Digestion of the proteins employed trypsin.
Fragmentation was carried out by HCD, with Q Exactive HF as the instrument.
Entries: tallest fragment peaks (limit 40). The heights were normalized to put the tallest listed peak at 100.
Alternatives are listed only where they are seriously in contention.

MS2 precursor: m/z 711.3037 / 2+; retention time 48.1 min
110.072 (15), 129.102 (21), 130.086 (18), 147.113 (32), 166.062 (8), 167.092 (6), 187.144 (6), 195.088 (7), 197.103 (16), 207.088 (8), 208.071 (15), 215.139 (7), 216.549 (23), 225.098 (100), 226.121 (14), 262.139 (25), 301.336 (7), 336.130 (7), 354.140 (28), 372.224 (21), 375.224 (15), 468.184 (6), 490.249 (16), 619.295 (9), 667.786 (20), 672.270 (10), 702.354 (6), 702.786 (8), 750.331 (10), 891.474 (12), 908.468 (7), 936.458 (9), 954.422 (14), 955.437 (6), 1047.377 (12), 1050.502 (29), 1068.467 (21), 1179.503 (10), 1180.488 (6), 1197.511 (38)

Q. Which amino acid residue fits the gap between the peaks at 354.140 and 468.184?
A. Difference 114.044, in line with asparagine (N) (residue mass 114.043).

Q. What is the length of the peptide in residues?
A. 12 amino acid residues.

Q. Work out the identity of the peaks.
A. y1 (147.113); y2 (262.139); y3 (375.224); y4 (490.249); y5 (619.295); y6 (750.331); y8 (954.422); y9 (1068.467); y10 (1197.511); y11(2+) (667.786); b2 (225.098); b3 (354.140); b4 (468.184); b6 (672.270); b9 (1047.377); y1-H2O (129.102); y1-NH3 (130.086); y10-H2O (1179.503); y10-NH3 (1180.488); b2-H2O (207.088); b3-H2O (336.130); a2 (197.103); p-NH3(2+) (702.786); imm H (110.072)

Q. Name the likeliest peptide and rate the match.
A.
- SHENGFMEDLDK - firm, 99%

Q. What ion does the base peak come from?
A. Identity of m/z 225.098: b2 - the first 2 residues (SH), charge 1+.